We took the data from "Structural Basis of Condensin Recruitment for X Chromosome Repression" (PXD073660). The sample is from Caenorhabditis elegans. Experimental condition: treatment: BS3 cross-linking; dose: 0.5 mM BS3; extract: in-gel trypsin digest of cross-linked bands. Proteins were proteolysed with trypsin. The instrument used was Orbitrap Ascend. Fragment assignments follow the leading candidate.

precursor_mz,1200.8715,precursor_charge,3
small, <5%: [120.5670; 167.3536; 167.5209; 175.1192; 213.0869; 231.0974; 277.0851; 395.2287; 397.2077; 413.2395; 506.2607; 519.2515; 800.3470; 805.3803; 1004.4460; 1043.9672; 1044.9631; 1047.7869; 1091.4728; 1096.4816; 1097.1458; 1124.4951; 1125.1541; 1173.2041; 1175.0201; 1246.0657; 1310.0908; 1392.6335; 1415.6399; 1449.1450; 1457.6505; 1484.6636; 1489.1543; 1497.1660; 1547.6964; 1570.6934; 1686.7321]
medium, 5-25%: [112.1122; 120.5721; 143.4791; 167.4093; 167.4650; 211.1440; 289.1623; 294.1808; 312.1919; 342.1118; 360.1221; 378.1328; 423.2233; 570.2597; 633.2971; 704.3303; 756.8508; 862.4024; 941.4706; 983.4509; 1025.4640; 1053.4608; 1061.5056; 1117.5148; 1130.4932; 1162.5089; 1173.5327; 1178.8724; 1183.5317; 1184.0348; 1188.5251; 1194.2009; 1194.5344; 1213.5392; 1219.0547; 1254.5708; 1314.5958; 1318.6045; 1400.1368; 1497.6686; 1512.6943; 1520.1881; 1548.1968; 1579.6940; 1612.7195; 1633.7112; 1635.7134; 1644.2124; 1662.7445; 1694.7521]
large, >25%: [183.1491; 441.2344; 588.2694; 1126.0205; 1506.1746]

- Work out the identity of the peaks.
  {"175.1192": "y1", "213.0869": "int. PD", "231.0974": "int. TE", "277.0851": "int. EM(ox)", "289.1623": "y2", "360.1221": "int. M(ox)PD", "378.1328": "int. TEM(ox)", "519.2515": "y4", "633.2971": "y5", "704.3303": "y6", "756.8508": "y14^2", "805.3803": "y7", "862.4024": "y8", "983.4509": "y18^2", "1025.4640": "y9", "1044.9631": "b18^2", "1061.5056": "y19^2", "1096.4816": "y29^3", "1117.5148": "y20-NH3^2", "1126.0205": "y20^2", "1175.0201": "y21-NH3^2", "1183.5317": "y21^2", "1184.0348": "y21^2+i", "1194.5344": "b21^2", "1213.5392": "y11", "1219.0547": "y22^2", "1246.0657": "y23-NH3^2", "1254.5708": "y23^2", "1310.0908": "y24-NH3^2", "1314.5958": "y12", "1318.6045": "y24^2", "1400.1368": "y25^2", "1415.6399": "y13", "1449.1450": "b26^2", "1457.6505": "y26^2", "1484.6636": "b27^2", "1497.1660": "y27-H2O^2", "1497.6686": "y27-NH3^2", "1506.1746": "y27^2", "1512.6943": "y14", "1547.6964": "y28-CH4SO^2", "1548.1968": "y28-CH4SO^2+i", "1570.6934": "y28-H2O^2", "1579.6940": "y28^2", "1644.2124": "y29^2", "1662.7445": "y30-CH4SO^2", "1694.7521": "y30^2"}

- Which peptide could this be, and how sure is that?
  (me2)-ALTEM(ox)PDYQAADERPNNQPTTSTYGTANTENR (90%)